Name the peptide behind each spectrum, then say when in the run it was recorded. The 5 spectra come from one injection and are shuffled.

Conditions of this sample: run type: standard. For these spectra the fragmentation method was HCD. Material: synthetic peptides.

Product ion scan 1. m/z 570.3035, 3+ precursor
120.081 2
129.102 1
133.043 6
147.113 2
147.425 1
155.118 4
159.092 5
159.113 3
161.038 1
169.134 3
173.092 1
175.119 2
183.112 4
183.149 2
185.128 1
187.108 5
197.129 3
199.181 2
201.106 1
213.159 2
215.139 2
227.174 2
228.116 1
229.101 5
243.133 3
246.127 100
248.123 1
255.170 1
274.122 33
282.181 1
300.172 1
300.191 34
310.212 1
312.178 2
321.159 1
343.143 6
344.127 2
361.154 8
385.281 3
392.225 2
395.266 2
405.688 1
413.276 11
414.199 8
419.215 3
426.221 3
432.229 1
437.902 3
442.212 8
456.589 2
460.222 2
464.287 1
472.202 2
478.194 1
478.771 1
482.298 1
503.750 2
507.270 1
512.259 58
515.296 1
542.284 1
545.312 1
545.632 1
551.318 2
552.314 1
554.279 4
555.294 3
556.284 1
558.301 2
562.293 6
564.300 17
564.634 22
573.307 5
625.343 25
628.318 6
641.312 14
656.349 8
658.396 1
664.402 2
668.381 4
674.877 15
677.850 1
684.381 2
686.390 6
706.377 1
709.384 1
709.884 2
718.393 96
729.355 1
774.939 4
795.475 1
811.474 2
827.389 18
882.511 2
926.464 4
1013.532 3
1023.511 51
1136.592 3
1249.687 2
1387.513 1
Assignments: 175.119 -> y1 | 312.178 -> y2 | 426.221 -> y3 | 554.279 -> y4 | 641.312 -> y5 | 321.159 -> y5 2+ | 827.389 -> y6 | 414.199 -> y6 2+ | 926.464 -> y7 | 1023.511 -> y8 | 512.259 -> y8 2+ | 1136.592 -> y9 | 1249.687 -> y10 | 625.343 -> y10 2+ | 674.877 -> y11 2+ | 718.393 -> y12 2+ | 774.939 -> y13 2+ | 274.122 -> b2 | 361.154 -> b3 | 460.222 -> b4 | 573.307 -> b5 | 686.390 -> b6 | 882.511 -> b8 | 405.688 -> y6-NH3 2+ | 503.750 -> y8-NH3 2+ | 709.384 -> y12-H2O 2+ | 709.884 -> y12-NH3 2+ | 343.143 -> b3-H2O | 442.212 -> b4-H2O | 555.294 -> b5-H2O | 668.381 -> b6-H2O | 133.043 -> a1 | 246.127 -> a2 | 432.229 -> a4 | 545.312 -> a5 | 658.396 -> a6 | 564.300 -> precursor-H2O 3+ | 159.113 -> internal SV-CO | 169.134 -> internal PV-CO | 187.108 -> internal SV | 197.129 -> internal PV | 199.181 -> internal LL-CO | 213.159 -> internal VL | 227.174 -> internal LL | 282.181 -> internal ISV-H2O | 300.191 -> internal ISV | 310.212 -> internal LPV | 413.276 -> internal ISVL | 159.092 -> imm. W | 564.634 -> precursor-H2O 3+ iso1
First choice: C[+57.0215]ISVLLPVWSQNHR (0.99)
RT: 47.3 min

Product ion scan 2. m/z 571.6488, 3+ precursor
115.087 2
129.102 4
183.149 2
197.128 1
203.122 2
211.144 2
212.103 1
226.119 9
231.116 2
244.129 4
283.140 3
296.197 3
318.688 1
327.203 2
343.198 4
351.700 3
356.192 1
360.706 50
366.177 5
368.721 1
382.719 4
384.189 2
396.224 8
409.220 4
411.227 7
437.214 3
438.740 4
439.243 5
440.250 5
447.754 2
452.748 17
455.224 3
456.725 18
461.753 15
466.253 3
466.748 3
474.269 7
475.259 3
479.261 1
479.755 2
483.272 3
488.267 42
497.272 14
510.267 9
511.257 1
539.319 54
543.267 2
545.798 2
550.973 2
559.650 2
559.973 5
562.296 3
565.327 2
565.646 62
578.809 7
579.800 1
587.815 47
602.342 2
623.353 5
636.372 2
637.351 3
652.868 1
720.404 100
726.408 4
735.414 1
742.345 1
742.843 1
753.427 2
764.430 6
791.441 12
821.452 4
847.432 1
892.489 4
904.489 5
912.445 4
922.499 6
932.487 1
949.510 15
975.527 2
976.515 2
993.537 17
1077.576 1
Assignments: 409.220 -> y3 | 510.267 -> y4 | 623.353 -> y5 | 720.404 -> y6 | 360.706 -> y6 2+ | 791.441 -> y7 | 396.224 -> y7 2+ | 892.489 -> y8 | 949.510 -> y9 | 475.259 -> y9 2+ | 1077.576 -> y10 | 587.815 -> y11 2+ | 637.351 -> y12 2+ | 735.414 -> y14 2+ | 244.129 -> b2 | 440.250 -> b4 | 539.319 -> b5 | 636.372 -> b6 | 318.688 -> b6 2+ | 764.430 -> b7 | 382.719 -> b7 2+ | 821.452 -> b8 | 411.227 -> b8 2+ | 922.499 -> b9 | 461.753 -> b9 2+ | 993.537 -> b10 | 497.272 -> b10 2+ | 545.798 -> b11 2+ | 602.342 -> b12 2+ | 652.868 -> b13 2+ | 351.700 -> y6-H2O 2+ | 932.487 -> y9-NH3 | 466.253 -> y9-H2O 2+ | 466.748 -> y9-NH3 2+ | 578.809 -> y11-H2O 2+ | 226.119 -> b2-H2O | 904.489 -> b9-H2O | 452.748 -> b9-H2O 2+ | 975.527 -> b10-H2O | 976.515 -> b10-NH3 | 488.267 -> b10-H2O 2+ | 565.646 -> precursor-H2O 3+ | 183.149 -> internal PL-CO | 197.128 -> internal PV | 211.144 -> internal PL | 283.140 -> internal PQG | 296.197 -> internal PVV | 384.189 -> internal PQGT | 455.224 -> internal PQGTA
First choice: KDPVVPQGTAPLTFSR (0.99)
RT: 35.1 min

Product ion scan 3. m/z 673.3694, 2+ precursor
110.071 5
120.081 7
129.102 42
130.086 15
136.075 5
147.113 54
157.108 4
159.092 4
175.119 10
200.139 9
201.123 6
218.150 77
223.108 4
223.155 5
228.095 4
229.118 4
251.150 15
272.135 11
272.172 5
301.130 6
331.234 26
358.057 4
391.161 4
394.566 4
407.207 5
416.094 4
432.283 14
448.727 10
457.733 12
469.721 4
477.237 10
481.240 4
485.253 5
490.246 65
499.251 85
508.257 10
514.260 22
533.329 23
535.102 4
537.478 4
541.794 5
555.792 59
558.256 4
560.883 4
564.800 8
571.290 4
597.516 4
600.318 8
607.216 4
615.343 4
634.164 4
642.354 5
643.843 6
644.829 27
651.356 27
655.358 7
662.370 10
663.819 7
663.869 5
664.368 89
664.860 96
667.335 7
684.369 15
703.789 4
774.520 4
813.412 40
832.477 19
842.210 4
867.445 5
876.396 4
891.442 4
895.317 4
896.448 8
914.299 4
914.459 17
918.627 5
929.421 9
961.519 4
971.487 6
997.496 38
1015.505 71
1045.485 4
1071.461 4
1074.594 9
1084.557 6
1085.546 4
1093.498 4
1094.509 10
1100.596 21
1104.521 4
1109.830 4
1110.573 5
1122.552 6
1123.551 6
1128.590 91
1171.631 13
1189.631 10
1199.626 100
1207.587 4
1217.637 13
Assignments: 147.113 -> y1 | 218.150 -> y2 | 331.234 -> y3 | 432.283 -> y4 | 533.329 -> y5 | 662.370 -> y6 | 832.477 -> y8 | 961.519 -> y9 | 1074.594 -> y10 | 1189.631 -> y11 | 272.135 -> b2 | 514.260 -> b4 | 684.369 -> b6 | 813.412 -> b7 | 407.207 -> b7 2+ | 914.459 -> b8 | 457.733 -> b8 2+ | 1015.505 -> b9 | 508.257 -> b9 2+ | 1128.590 -> b10 | 564.800 -> b10 2+ | 1199.626 -> b11 | 600.318 -> b11 2+ | 129.102 -> y1-H2O | 130.086 -> y1-NH3 | 200.139 -> y2-H2O | 201.123 -> y2-NH3 | 1171.631 -> y11-H2O | 667.335 -> b6-NH3 | 896.448 -> b8-H2O | 448.727 -> b8-H2O 2+ | 997.496 -> b9-H2O | 499.251 -> b9-H2O 2+ | 1110.573 -> b10-H2O | 555.792 -> b10-H2O 2+ | 1100.596 -> a10 | 664.368 -> precursor-H2O 2+ | 664.860 -> precursor-NH3 2+ | 229.118 -> internal DL
First choice: RDLEGLETTLAK (0.99)
RT: 32.9 min

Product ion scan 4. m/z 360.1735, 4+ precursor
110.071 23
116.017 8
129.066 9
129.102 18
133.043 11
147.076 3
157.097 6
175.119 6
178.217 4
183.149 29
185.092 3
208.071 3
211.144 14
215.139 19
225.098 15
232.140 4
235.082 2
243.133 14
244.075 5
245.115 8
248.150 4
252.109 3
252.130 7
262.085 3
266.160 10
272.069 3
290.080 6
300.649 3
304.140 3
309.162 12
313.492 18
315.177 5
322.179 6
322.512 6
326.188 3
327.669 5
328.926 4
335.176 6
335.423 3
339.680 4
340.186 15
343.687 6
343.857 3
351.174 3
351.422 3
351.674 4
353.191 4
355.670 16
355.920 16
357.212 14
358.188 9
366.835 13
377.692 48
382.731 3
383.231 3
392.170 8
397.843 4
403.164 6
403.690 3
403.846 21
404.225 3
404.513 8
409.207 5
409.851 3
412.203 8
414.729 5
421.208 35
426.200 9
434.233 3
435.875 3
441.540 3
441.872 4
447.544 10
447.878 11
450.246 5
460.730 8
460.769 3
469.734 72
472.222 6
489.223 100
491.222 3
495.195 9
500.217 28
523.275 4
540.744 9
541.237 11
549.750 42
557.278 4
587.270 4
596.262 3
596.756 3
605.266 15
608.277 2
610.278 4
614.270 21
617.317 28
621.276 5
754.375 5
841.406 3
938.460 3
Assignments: 175.119 -> y1 | 232.140 -> y2 | 392.170 -> y3 | 489.223 -> y4 | 245.115 -> y4 2+ | 617.317 -> y5 | 309.162 -> y5 2+ | 754.375 -> y6 | 377.692 -> y6 2+ | 252.130 -> y6 3+ | 841.406 -> y7 | 421.208 -> y7 2+ | 938.460 -> y8 | 469.734 -> y8 2+ | 313.492 -> y8 3+ | 549.750 -> y9 2+ | 366.835 -> y9 3+ | 614.270 -> y10 2+ | 409.851 -> y10 3+ | 447.544 -> y11 3+ | 211.144 -> b2 | 340.186 -> b3 | 500.217 -> b4 | 300.649 -> y5-NH3 2+ | 412.203 -> y7-H2O 2+ | 460.730 -> y8-H2O 2+ | 540.744 -> y9-H2O 2+ | 541.237 -> y9-NH3 2+ | 605.266 -> y10-H2O 2+ | 322.179 -> b3-H2O | 183.149 -> a2 | 472.222 -> a4 | 355.670 -> precursor-H2O 4+ | 355.920 -> precursor-NH3 4+ | 157.097 -> internal PS-CO | 185.092 -> internal PS | 215.139 -> internal LE-CO | 225.098 -> internal SH | 243.133 -> internal LE | 262.085 -> internal EC[+57.0215]-CO | 266.160 -> internal HK | 272.069 -> internal EC[+57.0215]-H2O | 290.080 -> internal EC[+57.0215] | 353.191 -> internal SHK | 403.164 -> internal LEC[+57.0215] | 450.246 -> internal PSHK | 110.071 -> imm. H | 133.043 -> imm. C(cam) | 447.878 -> y11 3+ iso1
First choice: PLEC[+57.0215]PSHKPC[+57.0215]GR (0.99)
RT: 12.6 min

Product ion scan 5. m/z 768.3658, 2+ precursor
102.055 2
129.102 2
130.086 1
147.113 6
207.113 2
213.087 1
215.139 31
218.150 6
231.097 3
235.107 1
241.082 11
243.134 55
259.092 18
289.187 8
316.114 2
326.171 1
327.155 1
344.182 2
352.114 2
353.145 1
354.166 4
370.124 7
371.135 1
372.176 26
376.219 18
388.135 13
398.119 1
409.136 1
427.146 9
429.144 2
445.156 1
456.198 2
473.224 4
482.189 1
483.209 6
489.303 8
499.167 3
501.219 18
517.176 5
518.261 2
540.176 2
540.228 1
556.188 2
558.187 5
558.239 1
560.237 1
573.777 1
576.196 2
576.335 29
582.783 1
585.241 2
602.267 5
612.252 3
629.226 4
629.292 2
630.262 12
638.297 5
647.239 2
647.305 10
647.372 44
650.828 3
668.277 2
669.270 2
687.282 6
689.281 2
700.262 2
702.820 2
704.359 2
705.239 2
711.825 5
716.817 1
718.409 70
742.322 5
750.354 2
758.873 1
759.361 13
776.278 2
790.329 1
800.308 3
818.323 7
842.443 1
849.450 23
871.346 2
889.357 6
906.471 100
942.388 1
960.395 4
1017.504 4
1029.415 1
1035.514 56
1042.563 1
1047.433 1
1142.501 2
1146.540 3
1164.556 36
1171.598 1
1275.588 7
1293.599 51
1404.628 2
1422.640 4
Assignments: 147.113 -> y1 | 218.150 -> y2 | 289.187 -> y3 | 376.219 -> y4 | 489.303 -> y5 | 576.335 -> y6 | 647.372 -> y7 | 718.409 -> y8 | 849.450 -> y9 | 906.471 -> y10 | 1035.514 -> y11 | 518.261 -> y11 2+ | 1164.556 -> y12 | 582.783 -> y12 2+ | 1293.599 -> y13 | 647.305 -> y13 2+ | 1422.640 -> y14 | 711.825 -> y14 2+ | 243.134 -> b2 | 372.176 -> b3 | 501.219 -> b4 | 630.262 -> b5 | 687.282 -> b6 | 818.323 -> b7 | 889.357 -> b8 | 960.395 -> b9 | 1047.433 -> b10 | 129.102 -> y1-H2O | 130.086 -> y1-NH3 | 1017.504 -> y11-H2O | 1146.540 -> y12-H2O | 573.777 -> y12-H2O 2+ | 1275.588 -> y13-H2O | 638.297 -> y13-H2O 2+ | 1404.628 -> y14-H2O | 702.820 -> y14-H2O 2+ | 354.166 -> b3-H2O | 483.209 -> b4-H2O | 612.252 -> b5-H2O | 669.270 -> b6-H2O | 800.308 -> b7-H2O | 871.346 -> b8-H2O | 942.388 -> b9-H2O | 1029.415 -> b10-H2O | 1142.501 -> b11-H2O | 215.139 -> a2 | 344.182 -> a3 | 473.224 -> a4 | 602.267 -> a5 | 790.329 -> a7 | 759.361 -> precursor-H2O 2+ | 231.097 -> internal EE-CO | 241.082 -> internal EE-H2O | 259.092 -> internal EE | 316.114 -> internal EEG | 370.124 -> internal EEE-H2O | 388.135 -> internal EEE | 445.156 -> internal EEEG | 517.176 -> internal EEEE | 102.055 -> imm. E
First choice: LEEEEGMAASLSAAK (0.99)
RT: 33.0 min